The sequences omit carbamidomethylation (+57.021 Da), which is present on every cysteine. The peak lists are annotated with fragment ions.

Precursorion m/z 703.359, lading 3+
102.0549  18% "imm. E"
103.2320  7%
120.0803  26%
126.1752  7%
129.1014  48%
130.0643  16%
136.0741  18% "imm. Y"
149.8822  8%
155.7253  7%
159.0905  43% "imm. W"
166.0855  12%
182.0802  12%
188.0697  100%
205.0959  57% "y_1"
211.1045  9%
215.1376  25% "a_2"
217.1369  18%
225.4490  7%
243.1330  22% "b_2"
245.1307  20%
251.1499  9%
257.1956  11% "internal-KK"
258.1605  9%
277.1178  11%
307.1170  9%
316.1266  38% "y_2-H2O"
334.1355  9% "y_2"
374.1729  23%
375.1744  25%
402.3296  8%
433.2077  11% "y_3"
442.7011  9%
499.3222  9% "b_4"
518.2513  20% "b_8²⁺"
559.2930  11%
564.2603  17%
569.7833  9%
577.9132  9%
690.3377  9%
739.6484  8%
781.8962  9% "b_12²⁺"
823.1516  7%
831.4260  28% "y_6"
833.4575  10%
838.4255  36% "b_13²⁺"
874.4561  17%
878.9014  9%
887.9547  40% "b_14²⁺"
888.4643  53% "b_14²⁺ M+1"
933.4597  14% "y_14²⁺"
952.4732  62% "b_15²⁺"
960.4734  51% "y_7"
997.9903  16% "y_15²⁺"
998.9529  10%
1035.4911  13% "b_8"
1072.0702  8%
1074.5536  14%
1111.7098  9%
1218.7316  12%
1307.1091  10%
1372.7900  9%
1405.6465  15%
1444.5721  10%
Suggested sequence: IEKKYDEELEERLVEW (very high, 99%)
Formula: C95H146N22O32; Calculated monoisotopic mass: 2107.0474 Da; Bond coverage: 10 of 15; Source protein: Transgelin (TAGLN, Q01995); Organism: Homo sapiens; Observed mass: 2107.055 Da

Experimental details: Organism: Homo sapiens. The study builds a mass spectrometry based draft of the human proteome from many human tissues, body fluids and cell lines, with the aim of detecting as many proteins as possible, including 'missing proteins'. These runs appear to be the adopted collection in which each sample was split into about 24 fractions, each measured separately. Spectra were acquired by HCD fragmentation.